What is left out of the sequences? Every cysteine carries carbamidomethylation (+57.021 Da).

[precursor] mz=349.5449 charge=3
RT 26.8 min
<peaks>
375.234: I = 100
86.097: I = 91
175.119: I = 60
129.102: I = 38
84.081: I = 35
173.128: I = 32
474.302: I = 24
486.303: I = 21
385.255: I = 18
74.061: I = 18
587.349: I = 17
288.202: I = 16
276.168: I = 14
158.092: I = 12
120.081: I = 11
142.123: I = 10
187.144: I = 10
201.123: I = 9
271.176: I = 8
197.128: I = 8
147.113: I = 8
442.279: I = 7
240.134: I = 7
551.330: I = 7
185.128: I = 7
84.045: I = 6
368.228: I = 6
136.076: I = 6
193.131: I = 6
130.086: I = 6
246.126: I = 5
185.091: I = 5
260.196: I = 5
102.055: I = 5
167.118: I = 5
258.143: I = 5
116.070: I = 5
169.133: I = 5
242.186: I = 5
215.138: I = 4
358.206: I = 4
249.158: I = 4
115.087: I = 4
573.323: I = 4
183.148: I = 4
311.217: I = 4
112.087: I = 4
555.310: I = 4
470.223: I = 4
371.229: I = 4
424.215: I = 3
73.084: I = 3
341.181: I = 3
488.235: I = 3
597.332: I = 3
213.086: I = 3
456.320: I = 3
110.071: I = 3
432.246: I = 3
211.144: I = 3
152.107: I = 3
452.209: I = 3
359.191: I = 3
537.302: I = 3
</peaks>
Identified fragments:
y1 +R	175.119
y2 +L	288.202
y3 +S	375.234
y4 +V	474.302
b2 +LK	242.186
b3 +E	371.229
b5 +TT	573.323
y1-NH3	158.092
y2-NH3	271.176
y3-NH3	358.206
b5-H2O	555.310
internal TV-CO	173.128
internal TV	201.123
internal KE-H2O	240.134
internal KE	258.143
internal KET-H2O	341.181
internal KET	359.191
imm(T)	74.061
imm(E-H2O)	84.045
imm(K-NH3)	84.081
imm(L/I)	86.097
imm(E)	102.055
imm(R-NH3)	112.087
Plausible peptides:
- LKETTVSLR (prob. 0.95)
Modified residues: none | Error: -0.3 ppm | Cleavages seen: 6 of 8 | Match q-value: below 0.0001 | Neutral mass: 1045.613 Da | Stretches of unproven order: L1-K2

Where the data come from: Sample from Schistosoma mansoni. Sample details: material: male posterior third (back end); time: adult, 45 days after mouse infection; sex: male. Enzyme used for proteolysis: trypsin.